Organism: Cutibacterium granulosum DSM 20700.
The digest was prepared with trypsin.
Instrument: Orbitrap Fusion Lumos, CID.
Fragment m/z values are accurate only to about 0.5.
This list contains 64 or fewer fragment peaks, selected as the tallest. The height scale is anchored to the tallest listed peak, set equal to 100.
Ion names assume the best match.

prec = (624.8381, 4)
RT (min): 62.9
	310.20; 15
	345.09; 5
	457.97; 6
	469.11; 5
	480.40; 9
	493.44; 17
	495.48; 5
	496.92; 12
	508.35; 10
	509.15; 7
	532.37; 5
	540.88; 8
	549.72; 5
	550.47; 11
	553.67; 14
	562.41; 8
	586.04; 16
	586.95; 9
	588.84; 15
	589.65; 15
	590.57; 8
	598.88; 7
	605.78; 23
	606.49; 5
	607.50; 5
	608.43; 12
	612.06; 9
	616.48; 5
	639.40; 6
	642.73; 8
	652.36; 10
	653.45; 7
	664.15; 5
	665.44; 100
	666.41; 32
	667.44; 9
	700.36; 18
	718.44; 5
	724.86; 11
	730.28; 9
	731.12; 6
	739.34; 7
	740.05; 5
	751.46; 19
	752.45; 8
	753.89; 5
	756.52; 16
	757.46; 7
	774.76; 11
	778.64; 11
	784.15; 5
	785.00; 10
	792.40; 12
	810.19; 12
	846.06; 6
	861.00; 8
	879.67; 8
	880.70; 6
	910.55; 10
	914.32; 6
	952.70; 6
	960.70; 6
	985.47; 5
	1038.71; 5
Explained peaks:
480.40 → y4+
586.04 → y12++
700.36 → y14++
792.40 → y16++
985.47 → b9+
493.44 → b9++
664.15 → b12++
879.67 → b17-H2O++
Ranking:
#1 MDTSRPIIALDLPSAGHALGFVSK, 90%
Elemental formula: C111H182N30O33S
Precursor mass error: +1.1 ppm
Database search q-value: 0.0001
From protein: Orotidine 5'-phosphate decarboxylase (pyrF, A0A9X5LTV6)
Location: 1-24
Protein's organism: Cutibacterium granulosum
Neutral mass: 2495.323 Da